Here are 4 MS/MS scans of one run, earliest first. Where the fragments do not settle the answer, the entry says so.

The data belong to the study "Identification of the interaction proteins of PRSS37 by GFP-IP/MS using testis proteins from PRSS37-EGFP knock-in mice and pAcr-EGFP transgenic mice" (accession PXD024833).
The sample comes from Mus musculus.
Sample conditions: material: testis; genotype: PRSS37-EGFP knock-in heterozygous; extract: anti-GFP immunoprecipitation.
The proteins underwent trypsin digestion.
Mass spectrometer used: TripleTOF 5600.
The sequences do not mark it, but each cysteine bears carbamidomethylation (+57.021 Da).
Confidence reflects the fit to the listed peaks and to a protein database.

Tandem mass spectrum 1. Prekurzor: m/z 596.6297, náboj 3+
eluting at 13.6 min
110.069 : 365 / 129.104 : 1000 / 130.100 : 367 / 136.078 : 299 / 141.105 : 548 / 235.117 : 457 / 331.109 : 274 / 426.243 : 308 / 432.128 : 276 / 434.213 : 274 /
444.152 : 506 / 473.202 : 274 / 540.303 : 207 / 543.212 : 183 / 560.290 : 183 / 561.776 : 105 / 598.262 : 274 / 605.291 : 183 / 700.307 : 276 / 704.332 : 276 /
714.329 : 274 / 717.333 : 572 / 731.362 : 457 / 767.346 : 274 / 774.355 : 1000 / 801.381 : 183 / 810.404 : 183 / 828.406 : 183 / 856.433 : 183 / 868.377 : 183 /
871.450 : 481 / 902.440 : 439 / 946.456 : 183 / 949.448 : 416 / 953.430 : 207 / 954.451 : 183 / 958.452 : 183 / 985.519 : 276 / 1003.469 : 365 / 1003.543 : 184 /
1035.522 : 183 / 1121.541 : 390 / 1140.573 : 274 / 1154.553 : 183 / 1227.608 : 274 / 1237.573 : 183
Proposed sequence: no reliable match

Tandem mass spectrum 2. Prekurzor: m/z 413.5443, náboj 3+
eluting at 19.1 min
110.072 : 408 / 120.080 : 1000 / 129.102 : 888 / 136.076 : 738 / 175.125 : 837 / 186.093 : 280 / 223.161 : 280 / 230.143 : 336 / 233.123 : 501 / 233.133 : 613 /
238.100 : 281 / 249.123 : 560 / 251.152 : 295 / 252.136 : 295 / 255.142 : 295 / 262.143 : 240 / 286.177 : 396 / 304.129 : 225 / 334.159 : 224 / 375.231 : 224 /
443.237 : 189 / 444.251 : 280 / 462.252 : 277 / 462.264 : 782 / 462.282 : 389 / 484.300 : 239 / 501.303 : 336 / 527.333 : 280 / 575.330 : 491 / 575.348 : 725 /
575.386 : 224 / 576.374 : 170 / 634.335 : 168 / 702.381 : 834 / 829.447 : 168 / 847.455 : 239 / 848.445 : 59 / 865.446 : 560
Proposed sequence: unidentified

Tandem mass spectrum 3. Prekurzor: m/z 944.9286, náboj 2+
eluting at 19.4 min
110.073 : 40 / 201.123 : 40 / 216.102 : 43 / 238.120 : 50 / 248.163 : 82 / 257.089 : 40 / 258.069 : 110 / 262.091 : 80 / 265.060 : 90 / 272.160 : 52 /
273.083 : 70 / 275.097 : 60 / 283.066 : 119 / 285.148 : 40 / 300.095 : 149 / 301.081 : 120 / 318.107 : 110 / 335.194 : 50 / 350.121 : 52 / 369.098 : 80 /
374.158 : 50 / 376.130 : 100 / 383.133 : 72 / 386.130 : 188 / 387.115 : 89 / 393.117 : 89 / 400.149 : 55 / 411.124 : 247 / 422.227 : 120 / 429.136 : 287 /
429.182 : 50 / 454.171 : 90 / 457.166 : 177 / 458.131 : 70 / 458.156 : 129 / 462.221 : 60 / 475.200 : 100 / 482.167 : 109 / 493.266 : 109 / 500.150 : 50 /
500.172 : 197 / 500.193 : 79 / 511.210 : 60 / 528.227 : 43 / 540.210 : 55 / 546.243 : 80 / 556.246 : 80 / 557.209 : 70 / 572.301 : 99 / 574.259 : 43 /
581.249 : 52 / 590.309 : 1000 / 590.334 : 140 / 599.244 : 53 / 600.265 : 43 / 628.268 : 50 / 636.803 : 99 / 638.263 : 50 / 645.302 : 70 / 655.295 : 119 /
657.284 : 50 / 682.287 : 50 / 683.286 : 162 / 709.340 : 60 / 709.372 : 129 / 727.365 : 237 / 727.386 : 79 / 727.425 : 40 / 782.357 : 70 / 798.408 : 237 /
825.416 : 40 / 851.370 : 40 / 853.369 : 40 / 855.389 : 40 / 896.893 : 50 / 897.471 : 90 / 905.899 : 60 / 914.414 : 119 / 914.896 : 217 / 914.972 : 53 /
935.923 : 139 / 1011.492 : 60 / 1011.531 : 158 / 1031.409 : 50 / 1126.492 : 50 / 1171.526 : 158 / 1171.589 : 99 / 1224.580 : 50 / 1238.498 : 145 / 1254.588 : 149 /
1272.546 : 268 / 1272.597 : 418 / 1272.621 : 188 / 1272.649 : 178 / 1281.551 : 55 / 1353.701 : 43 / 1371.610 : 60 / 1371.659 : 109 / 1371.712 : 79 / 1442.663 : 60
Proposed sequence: unidentified

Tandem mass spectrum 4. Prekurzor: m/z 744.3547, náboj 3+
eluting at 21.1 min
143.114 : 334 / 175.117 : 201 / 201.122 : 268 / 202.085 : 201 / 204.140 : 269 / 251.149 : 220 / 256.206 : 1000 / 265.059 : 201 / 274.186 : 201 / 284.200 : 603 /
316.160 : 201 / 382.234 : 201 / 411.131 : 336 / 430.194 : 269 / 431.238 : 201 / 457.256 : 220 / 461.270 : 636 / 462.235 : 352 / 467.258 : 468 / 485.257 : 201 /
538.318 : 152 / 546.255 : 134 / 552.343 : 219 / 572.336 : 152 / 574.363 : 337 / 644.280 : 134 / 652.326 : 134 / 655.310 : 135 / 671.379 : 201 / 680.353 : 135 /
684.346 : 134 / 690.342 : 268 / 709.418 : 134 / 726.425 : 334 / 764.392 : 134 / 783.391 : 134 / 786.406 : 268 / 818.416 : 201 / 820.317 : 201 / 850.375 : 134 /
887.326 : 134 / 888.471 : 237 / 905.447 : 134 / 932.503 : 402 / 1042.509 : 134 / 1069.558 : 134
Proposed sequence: no confident match